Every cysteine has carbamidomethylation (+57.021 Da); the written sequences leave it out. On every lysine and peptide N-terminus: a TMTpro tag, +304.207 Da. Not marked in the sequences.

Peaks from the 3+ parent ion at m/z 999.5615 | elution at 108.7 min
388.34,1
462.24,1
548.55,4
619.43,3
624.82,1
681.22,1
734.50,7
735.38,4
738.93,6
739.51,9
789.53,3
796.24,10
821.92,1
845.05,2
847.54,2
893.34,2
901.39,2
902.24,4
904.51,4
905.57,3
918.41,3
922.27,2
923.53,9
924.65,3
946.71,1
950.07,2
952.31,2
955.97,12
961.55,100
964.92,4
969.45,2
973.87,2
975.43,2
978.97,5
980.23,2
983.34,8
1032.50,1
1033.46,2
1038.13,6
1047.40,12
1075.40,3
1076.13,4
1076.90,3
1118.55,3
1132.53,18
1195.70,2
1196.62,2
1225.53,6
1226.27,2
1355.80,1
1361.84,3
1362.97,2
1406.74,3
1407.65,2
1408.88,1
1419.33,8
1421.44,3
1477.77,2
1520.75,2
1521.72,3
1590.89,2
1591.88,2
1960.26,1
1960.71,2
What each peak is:
* 548.55 = y2 +KP
* 734.50 = y3 +W
* 904.51 = y5 +GI
* 1406.74 = y9
* 1520.75 = y10 +N
* 923.53 = b2 +WK
* 1361.84 = b6
* 738.93 = b7^2 +D
* 1590.89 = b8 +N
* 796.24 = b8^2
* 901.39 = b10^2 +PN
* 983.34 = b11^2 +Y
* 1047.40 = b12^2 +Q
* 1132.53 = b14^2 +GI
* 1225.53 = b15^2 +W
* 961.55 = b16^3 +K
* 980.23 = y14-H2O^2
* 735.38 = y3 13C
* 924.65 = b2 13C
* 1362.97 = b6 13C
* 1407.65 = y9 13C
Match: WKPPMIDNPNYQGIWKP, very strong, 99%
Modified residues: only the fixed ones; Formula: C123[13C]21H217N27[15N]6O33S; Calculated monoisotopic mass: 2995.6564 Da; Cleavages seen: 10 of 16; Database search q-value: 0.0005; Protein match: Calnexin (Canx, P35564)

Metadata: The sample comes from Mus musculus. Conditions of this sample: material: retina; mixed conditions: nine mouse strains at 4, 12 and 18 months, both sexes, plus pooled carrier channel. Protein digestion was performed with trypsin. Instrument used: Orbitrap Eclipse. Fragmentation used: CID. Fragments were measured at unit resolution, so match them within 0.5 m/z.